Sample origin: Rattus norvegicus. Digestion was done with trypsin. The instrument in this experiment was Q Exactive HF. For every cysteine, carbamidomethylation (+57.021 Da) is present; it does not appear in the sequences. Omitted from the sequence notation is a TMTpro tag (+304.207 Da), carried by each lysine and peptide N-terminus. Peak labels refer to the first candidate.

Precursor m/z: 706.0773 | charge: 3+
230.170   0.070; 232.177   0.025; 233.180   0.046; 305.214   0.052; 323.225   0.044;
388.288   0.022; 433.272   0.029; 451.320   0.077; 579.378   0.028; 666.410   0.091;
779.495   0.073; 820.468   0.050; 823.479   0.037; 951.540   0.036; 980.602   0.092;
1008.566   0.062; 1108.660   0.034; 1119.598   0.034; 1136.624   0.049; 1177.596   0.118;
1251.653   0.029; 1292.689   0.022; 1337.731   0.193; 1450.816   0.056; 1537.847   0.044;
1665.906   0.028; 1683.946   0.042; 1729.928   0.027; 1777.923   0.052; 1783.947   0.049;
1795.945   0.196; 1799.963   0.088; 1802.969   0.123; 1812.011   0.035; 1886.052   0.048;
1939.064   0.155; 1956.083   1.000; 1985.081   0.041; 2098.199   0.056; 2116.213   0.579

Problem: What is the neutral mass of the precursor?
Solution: 2115.210 Da, from (m/z − 1.00728) × 3.

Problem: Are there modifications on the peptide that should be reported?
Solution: No, nothing to report.

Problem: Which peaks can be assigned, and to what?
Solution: 2116.21 -> parent+, 1337.73 -> b7+, 980.60 -> b3+, 666.41 -> y3+, 451.32 -> y1+, 779.50 -> y4+, 1008.57 -> y7+, 1450.82 -> b8+, 305.21 -> tag ion, 1136.62 -> y8+, 1537.85 -> b9+, 1683.95 -> y10+, 951.54 -> y6+, 1108.66 -> b4+, 1119.60 -> y8-NH3+, 433.27 -> b1+, 1251.65 -> y9+, 1665.91 -> b10+, 579.38 -> y2+

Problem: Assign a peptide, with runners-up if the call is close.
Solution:
1) QKDQGGDISQK: almost certain

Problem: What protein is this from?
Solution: Voltage-dependent L-type calcium channel subunit alpha-1C (Cacna1c, P22002), residues 1936 to 1946.

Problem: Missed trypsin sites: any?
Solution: Yes, 1; the enzyme did not cut after K2.

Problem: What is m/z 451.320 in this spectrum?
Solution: The peak at m/z 451.320 is the ion y1+, which here means the last residue (K), charge 1+.